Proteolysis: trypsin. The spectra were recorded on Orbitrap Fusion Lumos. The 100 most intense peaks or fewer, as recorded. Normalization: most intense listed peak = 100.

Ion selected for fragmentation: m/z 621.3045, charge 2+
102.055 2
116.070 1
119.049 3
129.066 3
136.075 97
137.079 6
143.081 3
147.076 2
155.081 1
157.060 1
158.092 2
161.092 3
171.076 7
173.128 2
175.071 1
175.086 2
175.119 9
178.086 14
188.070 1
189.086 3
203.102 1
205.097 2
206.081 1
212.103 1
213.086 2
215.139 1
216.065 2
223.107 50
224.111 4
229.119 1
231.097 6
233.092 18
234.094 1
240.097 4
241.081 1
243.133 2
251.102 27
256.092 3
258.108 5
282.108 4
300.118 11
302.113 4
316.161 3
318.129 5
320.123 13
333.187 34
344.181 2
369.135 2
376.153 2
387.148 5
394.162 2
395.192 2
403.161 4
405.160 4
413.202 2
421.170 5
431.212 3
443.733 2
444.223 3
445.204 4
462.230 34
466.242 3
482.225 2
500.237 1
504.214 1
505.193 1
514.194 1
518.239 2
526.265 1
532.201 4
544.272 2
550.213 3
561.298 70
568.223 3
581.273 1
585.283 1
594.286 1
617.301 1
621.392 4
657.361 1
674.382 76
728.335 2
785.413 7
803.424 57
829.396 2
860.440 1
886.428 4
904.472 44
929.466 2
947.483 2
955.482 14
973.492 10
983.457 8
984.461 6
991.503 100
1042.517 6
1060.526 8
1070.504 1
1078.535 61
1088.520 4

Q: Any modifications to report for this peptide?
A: No, none.

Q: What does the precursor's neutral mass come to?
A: M = (m/z − 1.00728) × 2 = 1240.594 Da.

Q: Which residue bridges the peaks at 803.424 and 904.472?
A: For a gap of 101.048, the match is threonine (T), with residue mass 101.048.

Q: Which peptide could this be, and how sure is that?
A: YSSTEIVEGTR [near certain, 99%]

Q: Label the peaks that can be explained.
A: 102.06 (imm(E)); 136.08 (imm(Y)); 137.08 (imm(Y) iso1); 147.08 (internal-SS-CO); 157.06 (internal-SS-H2O); 158.09 (y1-NH3); 161.09 (internal-ST-CO); 171.08 (internal-ST-H2O); 175.07 (internal-SS); 175.12 (y1); 189.09 (internal-ST); 203.10 (internal-TE-CO); 213.09 (internal-TE-H2O); 215.14 (internal-EI-CO); 223.11 (a2); 224.11 (a2 iso1); 229.12 (internal-VE); 231.10 (internal-TE); 233.09 (b2-H2O); 234.09 (b2-H2O iso1); 243.13 (internal-EI); 251.10 (b2); 300.12 (internal-STE-H2O); 316.16 (y3-NH3); 318.13 (internal-STE); 320.12 (b3-H2O); 333.19 (y3); 344.18 (internal-TEI); 405.16 (internal-SSTE); 421.17 (b4-H2O); 431.21 (internal-STEI); 443.73 (y8-H2O(2+)); 444.22 (y4-H2O); 445.20 (y4-NH3); 462.23 (y4); 544.27 (y5-NH3); 550.21 (b5-H2O); 561.30 (y5); 568.22 (b5); 657.36 (y6-NH3); 674.38 (y6); 785.41 (y7-H2O); 803.42 (y7); 904.47 (y8); 973.49 (y9-H2O); 991.50 (y9); 1060.53 (y10-H2O); 1078.54 (y10)

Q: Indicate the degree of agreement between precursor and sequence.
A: The calculated m/z is 621.3040, so the error is +0.7 ppm.

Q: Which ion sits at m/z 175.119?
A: The ion at m/z 175.119 is y1, corresponding to the last residue (R), charge 1+.

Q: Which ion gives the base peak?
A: Peak m/z 991.503 -> y9: the last 9 residues (STEIVEGTR), charge 1+.